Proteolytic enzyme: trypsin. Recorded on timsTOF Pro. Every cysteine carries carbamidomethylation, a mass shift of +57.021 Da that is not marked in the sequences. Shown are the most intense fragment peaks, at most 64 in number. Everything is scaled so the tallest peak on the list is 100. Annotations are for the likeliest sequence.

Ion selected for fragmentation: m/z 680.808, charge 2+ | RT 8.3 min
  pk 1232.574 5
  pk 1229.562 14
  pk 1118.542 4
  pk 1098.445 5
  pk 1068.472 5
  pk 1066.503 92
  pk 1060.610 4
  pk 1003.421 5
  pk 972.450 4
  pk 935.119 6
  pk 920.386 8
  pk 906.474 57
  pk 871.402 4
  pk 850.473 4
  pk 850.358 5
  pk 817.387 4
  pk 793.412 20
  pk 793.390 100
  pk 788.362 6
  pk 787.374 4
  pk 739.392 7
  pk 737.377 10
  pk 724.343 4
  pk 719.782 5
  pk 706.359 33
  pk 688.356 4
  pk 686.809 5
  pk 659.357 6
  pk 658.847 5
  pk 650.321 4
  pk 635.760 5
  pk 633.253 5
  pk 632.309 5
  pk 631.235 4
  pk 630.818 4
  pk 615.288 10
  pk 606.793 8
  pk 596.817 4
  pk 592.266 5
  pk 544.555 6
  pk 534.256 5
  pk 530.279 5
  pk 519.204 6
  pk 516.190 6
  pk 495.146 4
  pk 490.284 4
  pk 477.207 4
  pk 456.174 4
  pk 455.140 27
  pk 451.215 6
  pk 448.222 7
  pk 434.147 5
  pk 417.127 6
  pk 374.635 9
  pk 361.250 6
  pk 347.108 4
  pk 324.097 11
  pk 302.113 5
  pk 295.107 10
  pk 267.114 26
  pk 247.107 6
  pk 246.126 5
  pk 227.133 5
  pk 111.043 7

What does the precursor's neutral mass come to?
Taking the proton mass 1.00728 off the m/z and then multiplying by 2 gives 1359.601 Da.

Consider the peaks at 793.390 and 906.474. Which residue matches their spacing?
Delta = 113.084; match: leucine or isoleucine (L/I) (residue mass 113.084).

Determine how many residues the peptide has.
It contains 11 residues.

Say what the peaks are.
490.284 y4, 706.359 y6 +SE, 793.390 y7 +S, 906.474 y8 +L, 1066.503 y9 +C, 1229.562 y10 +Y, 615.288 y10++, 295.107 b2 +MY, 455.140 b3 +C, 688.356 y6-H2O, 267.114 a2, 324.097 int(YC)

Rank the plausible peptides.
MYCLSSEETLK, probability 99%